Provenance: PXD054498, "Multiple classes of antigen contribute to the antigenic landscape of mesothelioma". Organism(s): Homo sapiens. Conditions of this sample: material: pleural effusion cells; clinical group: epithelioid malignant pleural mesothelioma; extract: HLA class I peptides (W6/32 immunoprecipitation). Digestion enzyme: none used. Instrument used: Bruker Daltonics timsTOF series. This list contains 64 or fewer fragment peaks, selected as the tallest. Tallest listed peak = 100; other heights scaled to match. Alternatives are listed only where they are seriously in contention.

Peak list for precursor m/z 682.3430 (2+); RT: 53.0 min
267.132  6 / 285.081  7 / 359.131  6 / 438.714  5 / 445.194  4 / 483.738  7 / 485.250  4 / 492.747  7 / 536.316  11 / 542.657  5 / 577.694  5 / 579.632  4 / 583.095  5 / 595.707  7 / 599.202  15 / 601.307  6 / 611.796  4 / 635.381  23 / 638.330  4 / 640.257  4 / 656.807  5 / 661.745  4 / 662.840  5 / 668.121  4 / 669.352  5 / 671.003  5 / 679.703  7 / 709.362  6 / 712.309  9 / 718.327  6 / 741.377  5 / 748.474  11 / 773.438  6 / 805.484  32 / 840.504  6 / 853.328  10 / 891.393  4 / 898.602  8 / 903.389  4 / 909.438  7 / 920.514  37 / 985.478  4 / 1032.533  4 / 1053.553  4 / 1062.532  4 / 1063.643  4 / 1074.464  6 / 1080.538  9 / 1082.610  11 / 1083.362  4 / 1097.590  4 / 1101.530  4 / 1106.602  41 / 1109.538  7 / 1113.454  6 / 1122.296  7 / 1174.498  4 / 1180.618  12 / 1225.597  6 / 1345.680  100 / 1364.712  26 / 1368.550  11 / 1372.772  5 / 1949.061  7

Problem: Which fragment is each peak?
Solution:
y(2) 267.132
y(4) 536.316
y(5) 635.381
y(6) 748.474
y(7) 805.484
y(8) 920.514
y(9) 1106.602
b(8)^2 492.747
b(9) 1097.590
b(5)-NH3 599.202
b(6)-NH3 712.309
b(8)-H2O^2 483.738
b(9)-NH3 1080.538
b(10)-H2O 1180.618
WDG internal 359.131

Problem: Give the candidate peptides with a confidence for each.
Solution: QEWDGLVRITF
Match confidence: almost certain

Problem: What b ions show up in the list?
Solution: b8 and b9.